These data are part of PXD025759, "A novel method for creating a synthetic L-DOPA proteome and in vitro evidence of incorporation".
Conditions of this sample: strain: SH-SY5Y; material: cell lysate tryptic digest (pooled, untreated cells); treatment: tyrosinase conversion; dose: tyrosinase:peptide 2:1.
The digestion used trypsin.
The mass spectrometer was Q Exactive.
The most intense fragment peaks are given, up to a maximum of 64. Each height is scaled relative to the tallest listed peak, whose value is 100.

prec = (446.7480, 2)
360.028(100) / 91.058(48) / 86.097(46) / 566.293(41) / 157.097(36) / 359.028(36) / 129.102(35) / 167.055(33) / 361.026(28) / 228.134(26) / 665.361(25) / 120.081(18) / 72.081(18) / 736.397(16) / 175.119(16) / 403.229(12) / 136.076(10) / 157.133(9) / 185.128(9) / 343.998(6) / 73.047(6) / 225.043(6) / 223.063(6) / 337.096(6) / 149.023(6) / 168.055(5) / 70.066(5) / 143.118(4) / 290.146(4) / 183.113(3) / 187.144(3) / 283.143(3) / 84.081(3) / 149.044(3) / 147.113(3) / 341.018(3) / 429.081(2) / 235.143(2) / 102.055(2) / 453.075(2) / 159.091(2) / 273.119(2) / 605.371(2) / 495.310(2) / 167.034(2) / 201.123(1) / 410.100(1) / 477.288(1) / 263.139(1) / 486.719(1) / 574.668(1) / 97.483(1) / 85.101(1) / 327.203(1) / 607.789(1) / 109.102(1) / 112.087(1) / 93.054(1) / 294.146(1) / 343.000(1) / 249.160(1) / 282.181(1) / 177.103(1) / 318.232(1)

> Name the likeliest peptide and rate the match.
[+43.0058]-LAVYIDR, 90%

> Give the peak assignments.
imm. V at 72.081, imm. L/I at 86.097, imm. R-NH3 at 112.087, a(1) at 129.102, imm. Y at 136.076, b(1) at 157.097, y(1) at 175.119, b(2) at 228.134, internal VY-CO at 235.143, internal VY at 263.139, y(2)-NH3 at 273.119, y(2) at 290.146, b(3) at 327.203, y(3) at 403.229, y(4) at 566.293, y(5) at 665.361, y(6) at 736.397

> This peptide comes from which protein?
Prelamin-A/C (LMNA, P02545), residues 42 to 48.

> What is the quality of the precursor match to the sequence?
Error in ppm: 0.0 (calculated m/z 446.7480).

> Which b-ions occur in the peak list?
b1, b2 and b3.